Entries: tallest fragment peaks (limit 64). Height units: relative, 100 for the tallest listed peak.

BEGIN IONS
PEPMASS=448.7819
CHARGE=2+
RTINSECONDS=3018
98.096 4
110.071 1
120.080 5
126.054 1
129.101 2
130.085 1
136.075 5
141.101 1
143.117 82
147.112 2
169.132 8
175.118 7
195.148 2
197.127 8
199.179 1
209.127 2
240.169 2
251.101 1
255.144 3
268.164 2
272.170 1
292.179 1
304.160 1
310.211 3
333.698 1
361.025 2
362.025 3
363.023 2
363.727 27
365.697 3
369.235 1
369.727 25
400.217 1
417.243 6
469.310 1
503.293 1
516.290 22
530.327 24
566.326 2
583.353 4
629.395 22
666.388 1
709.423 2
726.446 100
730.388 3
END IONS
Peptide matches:
#1 [+57.0215]-IPVIIER (high, 90%)
Chemical formula: C41H73N11O11 | Theoretical neutral mass: 895.5491 Da | Error: +0.2 ppm | Share of listed intensity explained: 73% | Cleavages seen: 6 of 6 | Neutral mass: 895.549 Da
Fragment assignments: y6 726.446, a1 143.117, y6^2+ 363.727, y4 530.327, y5 629.395, PV-CO internal 169.132, PV internal 197.127, y1 175.118, y3 417.243, PVI internal 310.211, a2 240.169, y6-NH3 709.423, b2 268.164, y3-NH3 400.217, y2 304.160

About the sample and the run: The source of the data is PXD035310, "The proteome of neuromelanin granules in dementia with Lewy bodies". Organism: Homo sapiens. Laser microdissected neuromelanin granules or surrounding substantia nigra tissue; formic acid, sonication, DTT/iodoacetamide, trypsin digestion; nano LC C18 105 min gradient on Orbitrap Fusion Lumos, DDA with HCD or PRM; label-free quantification. Proteins were cut into peptides with trypsin. Acquisition details: instrument Orbitrap Fusion Lumos, fragmentation HCD.